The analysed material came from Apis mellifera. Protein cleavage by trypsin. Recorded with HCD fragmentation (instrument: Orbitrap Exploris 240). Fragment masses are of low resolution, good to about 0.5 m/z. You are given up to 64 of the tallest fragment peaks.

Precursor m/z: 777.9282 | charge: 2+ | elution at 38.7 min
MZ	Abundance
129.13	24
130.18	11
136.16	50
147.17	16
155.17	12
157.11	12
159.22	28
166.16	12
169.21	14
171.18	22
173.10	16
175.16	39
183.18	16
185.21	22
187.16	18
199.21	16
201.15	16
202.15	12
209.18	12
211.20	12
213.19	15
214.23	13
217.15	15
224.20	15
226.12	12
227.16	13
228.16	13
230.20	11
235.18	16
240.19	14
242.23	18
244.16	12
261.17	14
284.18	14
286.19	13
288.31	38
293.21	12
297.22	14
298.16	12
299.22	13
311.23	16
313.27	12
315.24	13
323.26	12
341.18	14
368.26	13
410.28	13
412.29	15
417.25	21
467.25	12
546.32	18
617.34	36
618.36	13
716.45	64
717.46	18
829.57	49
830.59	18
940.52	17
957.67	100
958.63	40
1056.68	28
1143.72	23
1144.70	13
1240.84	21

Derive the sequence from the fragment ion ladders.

With m/z 777.9282 and charge 2+, the precursor has a neutral mass of 1553.842 Da.

Series: y; read from: C-terminus; start: water plus a proton (19.018):
y1 175.16: +156.14 = R
y2 288.31: +113.15 = L/I
y3 417.25: +128.94 = E
y4 546.32: +129.07 = E
y5 617.34: +71.02 = A
y6 716.45: +99.11 = V
y7 829.57: +113.12 = L/I
y8 957.67: +128.10 = K/Q
y9 1056.68: +99.01 = V
y10 1143.72: +87.04 = S
y11 1240.84: +97.12 = P
From the end of the y ladder to the whole peptide (MH+): 314.01 = possibly K/Q + W (order not shown)

From the N-terminus, the b series, with one proton (1.007) as its origin:
b2 171.18: +170.17 = possibly A + V, or G + L/I (order not shown)
b4 315.24: +144.06 = possibly G + S (order not shown)
b5 412.29: +97.05 = P

Sequence with mass gaps: <gap 170.17><gap 144.06>PSV(K/Q)LVAEELR. Read L as L or I.

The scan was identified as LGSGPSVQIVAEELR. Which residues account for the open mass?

170.17: LG, 170.106 by calculation
144.06: SG, 144.053 by calculation
Calculated mass 1553.841 Da; observed 1553.842 Da.

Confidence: 99%
Assignments:
157.11 y(1)-H2O
171.18 b(2)
175.16 y(1)
230.20 a(3)
240.19 b(3)-H2O
288.31 y(2)
297.22 b(4)-H2O
315.24 b(4)
412.29 b(5)
417.25 y(3)
546.32 y(4)
617.34 y(5)
618.36 y(5) 13C
716.45 y(6)
717.46 y(6) 13C
829.57 y(7)
830.59 y(7) 13C
957.67 y(8)
958.63 y(8) 13C
1056.68 y(9)
1143.72 y(10)
1144.70 y(10) 13C
1240.84 y(11)